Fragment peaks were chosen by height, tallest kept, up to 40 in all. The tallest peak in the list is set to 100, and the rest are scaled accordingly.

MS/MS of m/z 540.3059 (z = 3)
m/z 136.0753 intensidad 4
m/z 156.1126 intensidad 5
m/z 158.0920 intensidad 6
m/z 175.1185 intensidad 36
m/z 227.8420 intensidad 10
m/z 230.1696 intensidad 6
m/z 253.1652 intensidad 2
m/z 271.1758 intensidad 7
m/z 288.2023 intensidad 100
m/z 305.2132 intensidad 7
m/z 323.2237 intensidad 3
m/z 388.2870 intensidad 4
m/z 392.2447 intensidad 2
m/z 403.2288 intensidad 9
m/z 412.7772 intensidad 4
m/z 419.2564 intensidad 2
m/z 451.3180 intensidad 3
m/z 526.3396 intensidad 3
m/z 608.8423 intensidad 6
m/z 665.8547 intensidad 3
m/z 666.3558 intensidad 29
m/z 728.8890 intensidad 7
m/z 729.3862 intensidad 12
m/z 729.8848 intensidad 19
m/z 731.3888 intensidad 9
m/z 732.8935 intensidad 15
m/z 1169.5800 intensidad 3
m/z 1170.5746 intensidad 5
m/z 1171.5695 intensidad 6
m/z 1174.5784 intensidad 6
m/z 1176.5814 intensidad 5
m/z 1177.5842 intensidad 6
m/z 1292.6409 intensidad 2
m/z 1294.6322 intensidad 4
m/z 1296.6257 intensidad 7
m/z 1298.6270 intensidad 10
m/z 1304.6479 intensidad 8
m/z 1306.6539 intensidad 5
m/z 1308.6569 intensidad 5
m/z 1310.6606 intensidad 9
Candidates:
1. [TMTpro]-SK[TMTpro]YNDDIR: near certain, 99%
Mods: a TMTpro tag on the N-terminus and a TMTpro tag on K2; Chemical formula: C58[13C]14H117N15[15N]4O22; Calculated mass: 1617.8972 Da; Precursor error: -0.8 ppm; Share of listed intensity explained: 53%; Bonds covered: 5 of 7; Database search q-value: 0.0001; Order not fixed by the main ion series: Y3-D5
Fragment annotation:
y1 175.1185
y2 288.2023
y3 403.2288
b1 392.2447
b2(2+) 412.7772
b5(2+) 608.8423
b6(2+) 666.3558
y1-17 158.0920
y2-17 271.1758
imm(Y) 136.0753
tag ion 305.2132

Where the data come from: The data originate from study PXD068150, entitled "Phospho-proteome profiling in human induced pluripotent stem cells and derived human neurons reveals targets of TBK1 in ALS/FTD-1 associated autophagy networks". Taxonomy: Homo sapiens. Sample details: method: TMTpro 18-plex, Orbitrap HCD MS2. Enzyme used for proteolysis: trypsin. Fragmentation type: HCD.